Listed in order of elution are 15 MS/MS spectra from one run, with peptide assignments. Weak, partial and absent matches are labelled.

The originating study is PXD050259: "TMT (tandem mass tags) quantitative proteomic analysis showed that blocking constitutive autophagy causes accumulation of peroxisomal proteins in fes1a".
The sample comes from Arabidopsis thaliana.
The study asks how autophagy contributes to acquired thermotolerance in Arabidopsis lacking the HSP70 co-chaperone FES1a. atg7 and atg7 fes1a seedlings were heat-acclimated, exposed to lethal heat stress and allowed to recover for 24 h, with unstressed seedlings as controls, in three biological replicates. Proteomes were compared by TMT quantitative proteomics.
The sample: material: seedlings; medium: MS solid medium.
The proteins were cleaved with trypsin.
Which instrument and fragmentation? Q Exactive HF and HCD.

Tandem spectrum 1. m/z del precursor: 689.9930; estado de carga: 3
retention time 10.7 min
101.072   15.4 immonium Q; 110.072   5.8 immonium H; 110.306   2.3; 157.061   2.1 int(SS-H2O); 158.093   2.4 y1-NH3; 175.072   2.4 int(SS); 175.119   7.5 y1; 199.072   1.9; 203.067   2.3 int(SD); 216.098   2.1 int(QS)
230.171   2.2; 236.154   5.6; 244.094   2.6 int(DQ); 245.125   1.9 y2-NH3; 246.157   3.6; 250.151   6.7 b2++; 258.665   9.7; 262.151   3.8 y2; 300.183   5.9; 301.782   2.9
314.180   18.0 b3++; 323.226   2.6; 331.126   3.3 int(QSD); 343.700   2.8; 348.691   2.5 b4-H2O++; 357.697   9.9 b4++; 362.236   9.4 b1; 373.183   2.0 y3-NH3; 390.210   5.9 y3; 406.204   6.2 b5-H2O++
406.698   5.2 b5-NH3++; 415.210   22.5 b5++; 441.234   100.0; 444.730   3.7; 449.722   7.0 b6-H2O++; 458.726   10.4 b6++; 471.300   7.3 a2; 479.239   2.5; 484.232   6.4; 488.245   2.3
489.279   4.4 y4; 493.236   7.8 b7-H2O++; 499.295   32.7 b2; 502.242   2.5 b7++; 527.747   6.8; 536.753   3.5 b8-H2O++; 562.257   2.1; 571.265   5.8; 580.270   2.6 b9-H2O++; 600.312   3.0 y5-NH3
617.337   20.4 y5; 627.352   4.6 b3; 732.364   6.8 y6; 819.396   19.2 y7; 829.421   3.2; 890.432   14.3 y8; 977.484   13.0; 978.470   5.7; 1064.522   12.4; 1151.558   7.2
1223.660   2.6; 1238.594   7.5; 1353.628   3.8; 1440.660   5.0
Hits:
1. (tmtpro)-GHQSDSSSSASDQVQSR with an M+1 precursor 0.99
Modifications: a TMTpro tag on the N-terminus
Theoretical neutral mass: 2065.9585 Da
Matched intensity: 55%
Bonds covered: 15 of 16
Observed mass: 2066.957 Da (M+1 peak)
Order not fixed by the main ion series: none

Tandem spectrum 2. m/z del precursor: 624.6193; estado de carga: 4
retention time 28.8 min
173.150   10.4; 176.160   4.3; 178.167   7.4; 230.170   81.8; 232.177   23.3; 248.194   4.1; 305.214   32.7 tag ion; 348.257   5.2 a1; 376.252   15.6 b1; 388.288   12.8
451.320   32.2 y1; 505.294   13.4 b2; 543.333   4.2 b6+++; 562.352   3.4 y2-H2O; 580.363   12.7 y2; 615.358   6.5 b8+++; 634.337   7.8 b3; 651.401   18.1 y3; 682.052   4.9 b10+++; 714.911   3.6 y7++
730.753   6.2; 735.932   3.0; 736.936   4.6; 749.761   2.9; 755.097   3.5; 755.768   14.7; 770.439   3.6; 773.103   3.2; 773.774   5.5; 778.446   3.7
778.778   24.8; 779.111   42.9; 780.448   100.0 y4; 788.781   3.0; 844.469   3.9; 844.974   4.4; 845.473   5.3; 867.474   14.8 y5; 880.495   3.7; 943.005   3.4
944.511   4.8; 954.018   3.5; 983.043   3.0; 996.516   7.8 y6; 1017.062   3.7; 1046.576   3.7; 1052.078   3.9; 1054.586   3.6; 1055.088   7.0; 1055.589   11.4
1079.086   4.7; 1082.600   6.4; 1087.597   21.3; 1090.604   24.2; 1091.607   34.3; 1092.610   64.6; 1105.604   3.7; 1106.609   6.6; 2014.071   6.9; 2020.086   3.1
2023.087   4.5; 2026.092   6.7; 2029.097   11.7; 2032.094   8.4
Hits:
1. (tmtpro)-AEEK(tmtpro)K(tmtpro)ESEAEK(tmtpro) with an M+1 precursor 0.99
Modifications: a TMTpro tag on the N-terminus, a TMTpro tag on K4, a TMTpro tag on K5 and a TMTpro tag on K11
Theoretical neutral mass: 2493.4433 Da
Matched intensity: 34%
Bonds covered: 10 of 10
Observed mass: 2494.448 Da (M+1 peak)
Order not fixed by the main ion series: none

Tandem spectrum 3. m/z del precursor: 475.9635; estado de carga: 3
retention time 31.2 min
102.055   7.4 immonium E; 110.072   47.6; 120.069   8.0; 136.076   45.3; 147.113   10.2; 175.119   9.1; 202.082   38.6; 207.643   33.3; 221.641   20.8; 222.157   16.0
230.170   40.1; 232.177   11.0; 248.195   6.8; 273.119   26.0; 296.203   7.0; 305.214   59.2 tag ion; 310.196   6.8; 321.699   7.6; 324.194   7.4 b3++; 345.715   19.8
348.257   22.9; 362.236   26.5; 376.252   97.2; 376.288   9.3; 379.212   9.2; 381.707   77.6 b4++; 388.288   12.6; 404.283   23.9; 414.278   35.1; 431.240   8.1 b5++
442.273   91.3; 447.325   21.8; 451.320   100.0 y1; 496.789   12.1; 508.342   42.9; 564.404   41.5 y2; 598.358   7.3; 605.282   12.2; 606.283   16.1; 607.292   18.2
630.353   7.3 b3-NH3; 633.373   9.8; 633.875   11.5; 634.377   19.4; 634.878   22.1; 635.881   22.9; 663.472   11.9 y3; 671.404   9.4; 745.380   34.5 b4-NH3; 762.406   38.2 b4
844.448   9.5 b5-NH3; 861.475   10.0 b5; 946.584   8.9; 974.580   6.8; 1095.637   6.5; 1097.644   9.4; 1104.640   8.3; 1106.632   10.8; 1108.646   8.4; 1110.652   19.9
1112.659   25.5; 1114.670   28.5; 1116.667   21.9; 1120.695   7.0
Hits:
1. (tmtpro)-RGEDVLK(tmtpro) with an M+1 precursor 0.90
Modifications: a TMTpro tag on the N-terminus and a TMTpro tag on K7
Theoretical neutral mass: 1423.8644 Da
Matched intensity: 28%
Bonds covered: 4 of 6
Observed mass: 1424.869 Da (M+1 peak)
Order not fixed by the main ion series: R1-E3

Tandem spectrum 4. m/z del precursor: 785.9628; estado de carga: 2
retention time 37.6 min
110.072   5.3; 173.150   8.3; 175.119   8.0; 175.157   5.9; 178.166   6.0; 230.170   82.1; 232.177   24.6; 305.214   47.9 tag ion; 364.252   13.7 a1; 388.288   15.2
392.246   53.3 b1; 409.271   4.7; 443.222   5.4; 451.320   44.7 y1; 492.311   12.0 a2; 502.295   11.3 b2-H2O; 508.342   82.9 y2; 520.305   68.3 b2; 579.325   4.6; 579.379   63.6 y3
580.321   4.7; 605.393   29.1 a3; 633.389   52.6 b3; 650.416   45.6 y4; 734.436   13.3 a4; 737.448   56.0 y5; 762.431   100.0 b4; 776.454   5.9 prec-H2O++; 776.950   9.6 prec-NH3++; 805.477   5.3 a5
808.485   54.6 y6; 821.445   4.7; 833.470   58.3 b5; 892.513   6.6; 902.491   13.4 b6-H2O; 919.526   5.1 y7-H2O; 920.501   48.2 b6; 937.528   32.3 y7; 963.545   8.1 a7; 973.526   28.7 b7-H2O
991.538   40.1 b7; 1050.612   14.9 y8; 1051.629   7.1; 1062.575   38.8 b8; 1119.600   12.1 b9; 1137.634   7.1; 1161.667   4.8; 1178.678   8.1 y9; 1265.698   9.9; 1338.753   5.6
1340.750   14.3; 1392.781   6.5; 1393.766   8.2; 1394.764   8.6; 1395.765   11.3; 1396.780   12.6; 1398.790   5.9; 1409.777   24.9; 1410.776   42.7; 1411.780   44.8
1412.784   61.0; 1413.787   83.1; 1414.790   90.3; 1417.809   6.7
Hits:
1. (tmtpro)-SQLEASAAGK(tmtpro) with an M+1 precursor 0.99
Modifications: a TMTpro tag on the N-terminus and a TMTpro tag on K10
Theoretical neutral mass: 1568.9019 Da
Matched intensity: 63%
Bonds covered: 9 of 9
Observed mass: 1569.911 Da (M+1 peak)
Order not fixed by the main ion series: none

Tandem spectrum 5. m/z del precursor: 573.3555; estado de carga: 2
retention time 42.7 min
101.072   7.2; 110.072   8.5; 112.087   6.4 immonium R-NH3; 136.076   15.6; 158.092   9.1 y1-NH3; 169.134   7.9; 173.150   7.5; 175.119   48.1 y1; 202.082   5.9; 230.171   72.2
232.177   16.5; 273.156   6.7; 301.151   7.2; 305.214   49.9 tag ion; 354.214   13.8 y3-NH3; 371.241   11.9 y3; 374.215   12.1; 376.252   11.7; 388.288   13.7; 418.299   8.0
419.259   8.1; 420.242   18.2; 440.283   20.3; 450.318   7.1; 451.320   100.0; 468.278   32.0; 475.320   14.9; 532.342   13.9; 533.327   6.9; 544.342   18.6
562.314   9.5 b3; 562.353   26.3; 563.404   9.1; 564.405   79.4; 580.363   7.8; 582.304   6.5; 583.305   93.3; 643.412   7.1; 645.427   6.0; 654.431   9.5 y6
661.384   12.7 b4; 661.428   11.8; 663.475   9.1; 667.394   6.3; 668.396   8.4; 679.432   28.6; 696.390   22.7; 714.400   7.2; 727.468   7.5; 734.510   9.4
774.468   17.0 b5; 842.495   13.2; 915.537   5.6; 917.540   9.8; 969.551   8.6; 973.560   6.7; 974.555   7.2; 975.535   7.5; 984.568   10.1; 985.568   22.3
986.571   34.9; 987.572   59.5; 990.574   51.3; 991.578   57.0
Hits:
1. (tmtpro)-GEAVLPVR with an M+1 precursor 0.65
2. other 0.35
Observed mass: 1144.696 Da (M+1 peak)

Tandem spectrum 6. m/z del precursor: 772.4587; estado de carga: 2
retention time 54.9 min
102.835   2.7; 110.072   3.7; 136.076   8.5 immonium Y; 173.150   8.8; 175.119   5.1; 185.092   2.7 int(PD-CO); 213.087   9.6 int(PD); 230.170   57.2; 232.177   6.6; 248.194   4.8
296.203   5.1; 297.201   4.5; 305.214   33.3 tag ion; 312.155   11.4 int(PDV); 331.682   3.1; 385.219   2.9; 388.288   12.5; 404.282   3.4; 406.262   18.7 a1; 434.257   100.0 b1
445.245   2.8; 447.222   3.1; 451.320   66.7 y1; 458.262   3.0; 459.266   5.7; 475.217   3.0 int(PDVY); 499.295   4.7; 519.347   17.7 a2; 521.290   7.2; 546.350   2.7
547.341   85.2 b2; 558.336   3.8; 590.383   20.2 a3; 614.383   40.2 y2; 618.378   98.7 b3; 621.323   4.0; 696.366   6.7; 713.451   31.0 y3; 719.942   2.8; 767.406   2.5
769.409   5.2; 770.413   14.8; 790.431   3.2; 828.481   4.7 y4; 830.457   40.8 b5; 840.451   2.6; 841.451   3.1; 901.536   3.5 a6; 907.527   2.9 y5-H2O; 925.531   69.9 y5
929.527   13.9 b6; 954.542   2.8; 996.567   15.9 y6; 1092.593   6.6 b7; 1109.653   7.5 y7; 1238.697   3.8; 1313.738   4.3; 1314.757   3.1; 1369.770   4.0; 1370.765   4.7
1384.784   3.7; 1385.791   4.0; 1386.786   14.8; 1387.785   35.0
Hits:
1. (tmtpro)-ELAPDVYK(tmtpro) with an M+1 precursor 0.99
Modifications: a TMTpro tag on the N-terminus and a TMTpro tag on K8
Theoretical neutral mass: 1541.8950 Da
Matched intensity: 72%
Bonds covered: 7 of 7
Observed mass: 1542.903 Da (M+1 peak)
Order not fixed by the main ion series: none

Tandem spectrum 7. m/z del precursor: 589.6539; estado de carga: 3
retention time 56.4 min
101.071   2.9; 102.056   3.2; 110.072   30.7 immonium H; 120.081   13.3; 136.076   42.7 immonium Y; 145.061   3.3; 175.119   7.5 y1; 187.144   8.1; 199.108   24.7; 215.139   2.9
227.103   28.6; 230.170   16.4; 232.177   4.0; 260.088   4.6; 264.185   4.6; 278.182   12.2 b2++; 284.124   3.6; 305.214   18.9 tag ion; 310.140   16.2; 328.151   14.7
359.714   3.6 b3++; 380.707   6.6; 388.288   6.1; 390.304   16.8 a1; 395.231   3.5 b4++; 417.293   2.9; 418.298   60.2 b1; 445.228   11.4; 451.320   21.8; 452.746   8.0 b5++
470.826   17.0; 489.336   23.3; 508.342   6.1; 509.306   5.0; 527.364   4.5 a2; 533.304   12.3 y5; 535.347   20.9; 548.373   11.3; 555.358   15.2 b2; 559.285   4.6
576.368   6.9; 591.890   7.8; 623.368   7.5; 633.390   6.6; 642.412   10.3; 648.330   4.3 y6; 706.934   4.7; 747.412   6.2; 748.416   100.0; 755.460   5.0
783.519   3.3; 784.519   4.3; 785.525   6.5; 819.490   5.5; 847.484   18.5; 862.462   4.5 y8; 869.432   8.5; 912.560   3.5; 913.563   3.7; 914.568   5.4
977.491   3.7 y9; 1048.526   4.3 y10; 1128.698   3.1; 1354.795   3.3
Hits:
1. (tmtpro)-LHYADLTDASSLR with an M+1 precursor 0.99
Modifications: a TMTpro tag on the N-terminus
Theoretical neutral mass: 1764.9331 Da
Matched intensity: 33%
Bonds covered: 8 of 12
Species: Arabidopsis thaliana
Observed mass: 1765.940 Da (M+1 peak)
Order not fixed by the main ion series: L6-T7, A9-L12

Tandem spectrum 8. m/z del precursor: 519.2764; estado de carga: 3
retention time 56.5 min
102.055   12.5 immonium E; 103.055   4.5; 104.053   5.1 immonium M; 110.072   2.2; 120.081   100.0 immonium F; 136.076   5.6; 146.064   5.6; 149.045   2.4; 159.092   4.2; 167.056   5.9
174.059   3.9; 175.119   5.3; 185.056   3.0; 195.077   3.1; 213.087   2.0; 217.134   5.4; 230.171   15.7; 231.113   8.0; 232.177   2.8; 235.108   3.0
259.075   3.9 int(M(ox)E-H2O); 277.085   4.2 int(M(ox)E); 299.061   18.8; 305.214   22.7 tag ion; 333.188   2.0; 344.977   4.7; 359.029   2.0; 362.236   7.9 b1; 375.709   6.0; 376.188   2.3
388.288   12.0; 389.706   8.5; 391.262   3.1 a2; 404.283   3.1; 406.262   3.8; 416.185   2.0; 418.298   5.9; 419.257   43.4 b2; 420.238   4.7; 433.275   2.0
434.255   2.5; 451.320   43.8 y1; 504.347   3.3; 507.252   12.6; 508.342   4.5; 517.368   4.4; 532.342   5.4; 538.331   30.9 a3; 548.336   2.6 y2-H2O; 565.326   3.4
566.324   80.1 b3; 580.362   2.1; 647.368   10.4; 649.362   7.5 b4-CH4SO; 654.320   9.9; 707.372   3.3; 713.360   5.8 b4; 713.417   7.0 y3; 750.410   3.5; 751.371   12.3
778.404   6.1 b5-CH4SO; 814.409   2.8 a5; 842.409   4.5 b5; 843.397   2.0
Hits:
1. (tmtpro)-GGFM(ox)EFDK(tmtpro) with an M+1 precursor 0.98
Modifications: a TMTpro tag on the N-terminus, oxidation on M4 and a TMTpro tag on K8
Theoretical neutral mass: 1553.8045 Da
Matched intensity: 62%
Bonds covered: 6 of 7
Observed mass: 1554.807 Da (M+1 peak)
Order not fixed by the main ion series: F6-D7

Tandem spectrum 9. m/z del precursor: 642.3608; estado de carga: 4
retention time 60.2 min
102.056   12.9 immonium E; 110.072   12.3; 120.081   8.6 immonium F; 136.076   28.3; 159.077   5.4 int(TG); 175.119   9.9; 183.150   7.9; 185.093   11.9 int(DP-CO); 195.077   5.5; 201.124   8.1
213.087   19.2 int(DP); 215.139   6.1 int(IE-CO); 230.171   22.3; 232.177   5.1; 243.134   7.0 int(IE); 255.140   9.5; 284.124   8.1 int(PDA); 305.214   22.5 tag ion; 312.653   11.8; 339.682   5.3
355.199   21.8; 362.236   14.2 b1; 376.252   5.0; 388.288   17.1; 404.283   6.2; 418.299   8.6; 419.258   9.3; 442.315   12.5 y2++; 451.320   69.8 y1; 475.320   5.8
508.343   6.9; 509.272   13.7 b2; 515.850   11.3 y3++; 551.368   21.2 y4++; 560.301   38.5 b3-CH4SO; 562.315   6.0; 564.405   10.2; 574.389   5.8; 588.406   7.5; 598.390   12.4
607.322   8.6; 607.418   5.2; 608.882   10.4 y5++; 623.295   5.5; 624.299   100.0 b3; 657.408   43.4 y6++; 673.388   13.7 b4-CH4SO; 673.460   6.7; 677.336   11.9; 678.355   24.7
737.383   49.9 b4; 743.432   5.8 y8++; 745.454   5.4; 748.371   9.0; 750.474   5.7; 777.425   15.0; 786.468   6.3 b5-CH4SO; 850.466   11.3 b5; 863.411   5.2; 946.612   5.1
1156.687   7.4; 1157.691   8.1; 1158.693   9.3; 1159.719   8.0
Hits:
1. (tmtpro)-GM(ox)DIIETGDPDAFK(tmtpro)K(tmtpro) with an M+1 precursor 0.99
Modifications: a TMTpro tag on the N-terminus, oxidation on M2, a TMTpro tag on K14 and a TMTpro tag on K15
Theoretical neutral mass: 2564.3978 Da
Matched intensity: 57%
Bonds covered: 12 of 14
Observed mass: 2565.414 Da (M+1 peak)
Order not fixed by the main ion series: E6-T7, G8-D9

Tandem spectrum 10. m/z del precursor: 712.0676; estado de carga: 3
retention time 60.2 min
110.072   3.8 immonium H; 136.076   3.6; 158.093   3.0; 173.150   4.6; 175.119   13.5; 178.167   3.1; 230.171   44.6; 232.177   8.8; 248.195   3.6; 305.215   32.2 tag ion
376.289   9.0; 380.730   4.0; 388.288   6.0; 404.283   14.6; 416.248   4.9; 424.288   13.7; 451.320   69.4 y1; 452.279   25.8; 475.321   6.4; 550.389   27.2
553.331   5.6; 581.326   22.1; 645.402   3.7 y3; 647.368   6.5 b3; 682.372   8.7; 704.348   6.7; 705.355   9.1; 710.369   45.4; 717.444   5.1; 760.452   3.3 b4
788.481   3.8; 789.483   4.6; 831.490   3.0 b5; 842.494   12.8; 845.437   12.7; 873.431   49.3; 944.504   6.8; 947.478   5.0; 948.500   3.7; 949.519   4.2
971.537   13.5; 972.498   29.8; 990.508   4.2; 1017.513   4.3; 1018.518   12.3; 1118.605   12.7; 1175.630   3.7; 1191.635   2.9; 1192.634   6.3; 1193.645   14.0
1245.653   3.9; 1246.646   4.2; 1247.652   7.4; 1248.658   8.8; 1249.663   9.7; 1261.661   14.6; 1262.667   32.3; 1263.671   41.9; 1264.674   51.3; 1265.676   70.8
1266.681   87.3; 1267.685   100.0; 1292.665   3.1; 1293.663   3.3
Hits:
1. (tmtpro)-DLNLAAASAEEVGHK(tmtpro) with an M+1 precursor 0.35
2. (tmtpro)-VDYEK(tmtpro)IVRSTC(cam)R 0.05
3. other 0.60
Observed mass: 2133.181 Da (M+1 peak)

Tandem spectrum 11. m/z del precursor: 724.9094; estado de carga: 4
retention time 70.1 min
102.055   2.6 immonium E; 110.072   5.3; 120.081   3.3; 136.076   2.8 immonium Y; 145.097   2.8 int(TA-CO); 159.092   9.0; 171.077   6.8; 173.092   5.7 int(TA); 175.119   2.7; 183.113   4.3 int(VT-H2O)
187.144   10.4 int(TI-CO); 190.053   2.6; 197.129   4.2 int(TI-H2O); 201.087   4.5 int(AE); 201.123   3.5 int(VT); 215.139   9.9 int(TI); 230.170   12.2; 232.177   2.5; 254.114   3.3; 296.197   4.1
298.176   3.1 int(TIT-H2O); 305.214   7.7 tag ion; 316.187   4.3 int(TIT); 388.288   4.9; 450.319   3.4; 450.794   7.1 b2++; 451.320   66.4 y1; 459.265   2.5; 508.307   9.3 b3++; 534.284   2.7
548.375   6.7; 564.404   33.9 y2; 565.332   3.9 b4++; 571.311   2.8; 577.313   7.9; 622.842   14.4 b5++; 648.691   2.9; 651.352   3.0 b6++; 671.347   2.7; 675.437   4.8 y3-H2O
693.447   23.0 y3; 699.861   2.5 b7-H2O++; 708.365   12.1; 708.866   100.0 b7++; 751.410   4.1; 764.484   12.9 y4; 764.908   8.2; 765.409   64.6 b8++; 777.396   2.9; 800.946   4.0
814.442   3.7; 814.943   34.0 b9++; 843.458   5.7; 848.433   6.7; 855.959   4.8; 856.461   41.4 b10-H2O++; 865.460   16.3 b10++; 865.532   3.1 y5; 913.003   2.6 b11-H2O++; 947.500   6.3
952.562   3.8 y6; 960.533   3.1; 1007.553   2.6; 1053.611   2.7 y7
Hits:
1. (tmtpro)-YK(tmtpro)DNDGDLVTITSTAELK(tmtpro) with an M+1 precursor 0.99
Modifications: a TMTpro tag on the N-terminus, a TMTpro tag on K2 and a TMTpro tag on K18
Theoretical neutral mass: 2894.6059 Da
Matched intensity: 77%
Bonds covered: 16 of 17
Observed mass: 2895.608 Da (M+1 peak)
Order not fixed by the main ion series: Y1-K2

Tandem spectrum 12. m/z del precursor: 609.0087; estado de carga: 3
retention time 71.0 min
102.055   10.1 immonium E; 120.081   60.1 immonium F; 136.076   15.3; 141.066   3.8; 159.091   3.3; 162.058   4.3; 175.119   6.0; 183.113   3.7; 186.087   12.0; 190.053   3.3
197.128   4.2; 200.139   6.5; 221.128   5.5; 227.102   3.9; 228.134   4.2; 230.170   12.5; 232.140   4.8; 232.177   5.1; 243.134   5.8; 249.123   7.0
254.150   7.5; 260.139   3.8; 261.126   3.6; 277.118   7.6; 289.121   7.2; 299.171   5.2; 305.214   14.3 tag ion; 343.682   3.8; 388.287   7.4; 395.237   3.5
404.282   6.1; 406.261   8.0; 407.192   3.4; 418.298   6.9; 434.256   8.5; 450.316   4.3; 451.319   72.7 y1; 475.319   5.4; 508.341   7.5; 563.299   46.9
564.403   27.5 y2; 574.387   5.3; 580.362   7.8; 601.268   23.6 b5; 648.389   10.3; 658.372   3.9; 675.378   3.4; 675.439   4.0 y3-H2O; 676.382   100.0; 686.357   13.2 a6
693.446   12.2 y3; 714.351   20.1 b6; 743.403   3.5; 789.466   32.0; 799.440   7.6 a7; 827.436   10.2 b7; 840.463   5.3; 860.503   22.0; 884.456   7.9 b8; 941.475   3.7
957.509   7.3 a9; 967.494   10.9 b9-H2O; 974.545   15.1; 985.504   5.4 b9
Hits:
1. TRDNNLLGTFELK(tmtpro) 0.99
Modifications: a TMTpro tag on K13
Theoretical neutral mass: 1824.0066 Da
Matched intensity: 40%
Bonds covered: 8 of 12
Observed mass: 1824.004 Da
Order not fixed by the main ion series: T1-N5

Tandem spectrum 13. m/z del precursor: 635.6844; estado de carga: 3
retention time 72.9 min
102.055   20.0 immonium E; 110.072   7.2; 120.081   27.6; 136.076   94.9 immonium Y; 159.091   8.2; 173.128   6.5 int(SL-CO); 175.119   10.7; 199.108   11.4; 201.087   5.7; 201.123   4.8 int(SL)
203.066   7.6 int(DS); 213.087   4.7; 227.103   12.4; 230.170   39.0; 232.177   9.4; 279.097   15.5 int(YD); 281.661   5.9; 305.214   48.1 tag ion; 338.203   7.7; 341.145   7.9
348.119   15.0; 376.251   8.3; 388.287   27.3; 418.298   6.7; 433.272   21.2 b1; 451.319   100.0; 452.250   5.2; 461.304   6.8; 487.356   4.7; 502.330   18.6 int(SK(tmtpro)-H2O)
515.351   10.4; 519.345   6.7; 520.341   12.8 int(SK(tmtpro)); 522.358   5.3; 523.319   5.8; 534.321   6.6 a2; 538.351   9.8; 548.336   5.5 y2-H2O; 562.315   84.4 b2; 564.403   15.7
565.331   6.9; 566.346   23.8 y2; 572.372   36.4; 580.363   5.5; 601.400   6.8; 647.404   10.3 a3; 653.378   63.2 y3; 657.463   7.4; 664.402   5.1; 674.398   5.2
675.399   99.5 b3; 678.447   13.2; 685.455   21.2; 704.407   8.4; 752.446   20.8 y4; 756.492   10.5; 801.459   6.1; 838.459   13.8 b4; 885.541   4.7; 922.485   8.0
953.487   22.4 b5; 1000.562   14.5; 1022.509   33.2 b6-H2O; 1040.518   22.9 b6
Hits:
1. (tmtpro)-QELYDSLVSK(tmtpro)D 0.99
Modifications: a TMTpro tag on the N-terminus and a TMTpro tag on K10
Theoretical neutral mass: 1904.0388 Da
Matched intensity: 55%
Bonds covered: 9 of 10
Observed mass: 1904.031 Da
Order not fixed by the main ion series: K10-D11

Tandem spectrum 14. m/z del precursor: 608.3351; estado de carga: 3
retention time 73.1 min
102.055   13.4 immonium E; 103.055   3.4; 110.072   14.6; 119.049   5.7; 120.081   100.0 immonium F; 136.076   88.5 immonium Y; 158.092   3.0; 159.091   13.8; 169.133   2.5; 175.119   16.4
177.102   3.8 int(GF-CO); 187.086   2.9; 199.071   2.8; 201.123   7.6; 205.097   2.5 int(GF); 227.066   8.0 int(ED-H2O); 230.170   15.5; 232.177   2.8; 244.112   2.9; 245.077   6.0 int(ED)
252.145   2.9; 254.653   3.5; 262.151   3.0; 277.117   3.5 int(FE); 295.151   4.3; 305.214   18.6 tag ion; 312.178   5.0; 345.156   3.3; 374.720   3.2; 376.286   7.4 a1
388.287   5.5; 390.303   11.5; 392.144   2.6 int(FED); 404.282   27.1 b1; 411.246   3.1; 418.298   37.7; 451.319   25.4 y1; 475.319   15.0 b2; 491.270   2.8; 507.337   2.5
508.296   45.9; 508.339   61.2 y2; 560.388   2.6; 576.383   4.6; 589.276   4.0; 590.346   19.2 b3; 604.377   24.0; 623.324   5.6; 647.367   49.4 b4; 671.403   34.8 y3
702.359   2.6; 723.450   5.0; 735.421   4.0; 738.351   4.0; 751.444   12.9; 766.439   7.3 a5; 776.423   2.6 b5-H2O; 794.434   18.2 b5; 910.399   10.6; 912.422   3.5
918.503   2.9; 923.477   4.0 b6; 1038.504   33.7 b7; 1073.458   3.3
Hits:
1. (tmtpro)-VADGFEDIYGK(tmtpro) with an M+1 precursor 0.99
Modifications: a TMTpro tag on the N-terminus and a TMTpro tag on K11
Theoretical neutral mass: 1820.9806 Da
Matched intensity: 63%
Bonds covered: 10 of 10
Observed mass: 1821.983 Da (M+1 peak)
Order not fixed by the main ion series: none

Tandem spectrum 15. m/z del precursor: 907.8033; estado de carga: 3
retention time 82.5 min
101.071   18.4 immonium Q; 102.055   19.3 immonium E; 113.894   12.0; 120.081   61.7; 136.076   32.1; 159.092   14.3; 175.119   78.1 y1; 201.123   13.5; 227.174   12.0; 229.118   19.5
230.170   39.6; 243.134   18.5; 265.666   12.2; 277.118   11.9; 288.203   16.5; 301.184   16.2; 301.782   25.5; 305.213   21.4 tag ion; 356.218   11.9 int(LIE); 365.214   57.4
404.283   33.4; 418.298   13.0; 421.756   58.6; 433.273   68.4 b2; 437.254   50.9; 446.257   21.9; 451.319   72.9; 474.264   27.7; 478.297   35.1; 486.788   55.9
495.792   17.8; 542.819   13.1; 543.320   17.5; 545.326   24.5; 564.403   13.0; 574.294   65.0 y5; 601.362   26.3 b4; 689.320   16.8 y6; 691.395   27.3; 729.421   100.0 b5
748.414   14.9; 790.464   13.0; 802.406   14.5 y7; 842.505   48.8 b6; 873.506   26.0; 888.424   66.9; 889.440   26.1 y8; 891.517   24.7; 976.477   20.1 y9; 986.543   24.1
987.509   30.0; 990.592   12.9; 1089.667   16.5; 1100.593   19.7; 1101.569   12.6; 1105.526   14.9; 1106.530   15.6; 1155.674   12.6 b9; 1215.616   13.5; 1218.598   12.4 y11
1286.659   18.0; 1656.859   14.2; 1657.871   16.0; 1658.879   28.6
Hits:
1. (tmtpro)-GAPAQLIEAMNTLESSIN(deam)GNLDR with an M+2 precursor 0.90
Modifications: a TMTpro tag on the N-terminus and deamidation on N18
Theoretical neutral mass: 2718.3819 Da
Matched intensity: 31%
Bonds covered: 12 of 22
Species: Arabidopsis thaliana
Observed mass: 2720.388 Da (M+2 peak)
Order not fixed by the main ion series: G1-A2, P3-A4, I7-A9, M10-T12, L13-E14, G19-D22